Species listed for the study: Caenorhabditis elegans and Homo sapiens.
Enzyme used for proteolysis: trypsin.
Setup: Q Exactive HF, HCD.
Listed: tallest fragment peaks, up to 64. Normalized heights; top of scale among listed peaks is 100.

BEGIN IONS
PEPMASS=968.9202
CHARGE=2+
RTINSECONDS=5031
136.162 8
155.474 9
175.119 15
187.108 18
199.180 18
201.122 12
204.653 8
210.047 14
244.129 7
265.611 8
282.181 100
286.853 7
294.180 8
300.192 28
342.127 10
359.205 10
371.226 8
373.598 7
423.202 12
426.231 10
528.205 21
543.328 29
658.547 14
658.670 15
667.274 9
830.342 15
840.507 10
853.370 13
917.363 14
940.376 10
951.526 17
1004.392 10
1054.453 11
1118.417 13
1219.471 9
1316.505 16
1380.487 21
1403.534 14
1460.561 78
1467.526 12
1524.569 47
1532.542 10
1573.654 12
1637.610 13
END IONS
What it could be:
1. VSLIGSC[Carbamidomethyl]TN[Deamidated]SSYEDM[Oxidation]TR | highly likely
Molecular formula: C77H125N21O33S2
Calculated monoisotopic mass: 1935.8190 Da
Mass error: +3.5 ppm
Intensity explained: 62%
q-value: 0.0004
Protein: Probable aconitate hydratase, mitochondrial (aco-2, P34455)
Location: 376-392
Taxon: Caenorhabditis elegans
Observed mass: 1935.826 Da
Residues the ladder does not order: V1-S2, C7-N9, E13-D14, M15-T16
Peak identities: 175.119 -> y1+ +R, 423.202 -> y3+ +M[Oxidation]T, 667.274 -> y5+ +ED, 830.342 -> y6+ +Y, 917.363 -> y7+ +S, 1004.392 -> y8+ +S, 1380.487 -> y11+ +C[Carbamidomethyl]TN[Deamidated], 1467.526 -> y12+ +S, 1524.569 -> y13+ +G, 1637.610 -> y14+ +I, 187.108 -> b2+ +VS, 300.192 -> b3+ +L, 359.205 -> y3-CH4SO+, 853.370 -> y7-CH4SO+, 1316.505 -> y11-CH4SO+, 1403.534 -> y12-CH4SO+, 1460.561 -> y13-CH4SO+, 282.181 -> b3-H2O+, 201.122 -> SL internal, 371.226 -> SLIG internal